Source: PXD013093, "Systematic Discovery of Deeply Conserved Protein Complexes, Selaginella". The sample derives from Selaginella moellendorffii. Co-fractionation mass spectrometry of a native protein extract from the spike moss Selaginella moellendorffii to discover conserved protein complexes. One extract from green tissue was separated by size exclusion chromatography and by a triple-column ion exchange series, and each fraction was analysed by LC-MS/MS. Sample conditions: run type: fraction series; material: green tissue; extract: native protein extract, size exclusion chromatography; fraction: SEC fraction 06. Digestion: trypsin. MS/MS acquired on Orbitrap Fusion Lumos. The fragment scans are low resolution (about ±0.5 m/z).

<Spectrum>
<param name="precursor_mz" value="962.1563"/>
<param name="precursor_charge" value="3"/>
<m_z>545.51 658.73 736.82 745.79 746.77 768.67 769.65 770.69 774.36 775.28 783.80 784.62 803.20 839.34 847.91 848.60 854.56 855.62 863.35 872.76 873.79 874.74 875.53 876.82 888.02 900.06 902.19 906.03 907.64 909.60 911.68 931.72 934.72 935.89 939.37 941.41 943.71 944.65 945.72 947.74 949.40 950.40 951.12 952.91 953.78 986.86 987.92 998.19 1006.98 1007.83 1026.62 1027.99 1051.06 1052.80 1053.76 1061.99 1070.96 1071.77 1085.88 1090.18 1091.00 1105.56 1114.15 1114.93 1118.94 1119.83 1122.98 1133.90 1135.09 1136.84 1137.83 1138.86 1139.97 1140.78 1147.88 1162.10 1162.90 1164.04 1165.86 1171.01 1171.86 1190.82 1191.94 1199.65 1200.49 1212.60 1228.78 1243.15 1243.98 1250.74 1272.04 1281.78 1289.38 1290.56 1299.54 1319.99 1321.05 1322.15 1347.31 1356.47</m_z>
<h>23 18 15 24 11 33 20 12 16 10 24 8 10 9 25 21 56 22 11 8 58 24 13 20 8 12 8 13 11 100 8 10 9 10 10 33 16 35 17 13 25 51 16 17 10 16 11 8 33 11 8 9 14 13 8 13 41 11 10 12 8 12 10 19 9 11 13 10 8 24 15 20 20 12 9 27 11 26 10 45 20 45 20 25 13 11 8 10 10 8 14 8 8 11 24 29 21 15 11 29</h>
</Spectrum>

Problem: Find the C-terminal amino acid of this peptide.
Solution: Arginine, symbol R.

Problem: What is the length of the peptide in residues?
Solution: Its length is 27 residues.

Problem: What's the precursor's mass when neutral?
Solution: That works out to 2883.447 Da: (m/z − 1.00728) × 3.

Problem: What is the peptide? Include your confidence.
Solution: SRPPAEM(+15.99)PVASPETVEGM(+15.99)LQSLGSLLR
Confidence in the match: 0.99

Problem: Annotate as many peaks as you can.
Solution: y8 = 873.79, b18^2 = 950.40, b22^2 = 1171.01, y11 = 1190.82, b20^2 = 1070.96, b18-H2O^2 = 941.41, y12 = 1319.99, b15^2 = 783.80, b25^2 = 1299.54, y8 13C = 874.74, y7 = 745.79, y5 = 545.51, y12 13C = 1321.05, y11 13C = 1191.94, b17^2 = 876.82, y6 = 658.73, y18^2 = 952.91, y9 = 986.86, b10 = 1052.80, y7 13C = 746.77, y9 13C = 987.92, y10 = 1133.90, y10 13C = 1135.09, b10 13C = 1053.76

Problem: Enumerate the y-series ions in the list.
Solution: y5, y6, y7, y8, y9, y10, y11, y12 and y18.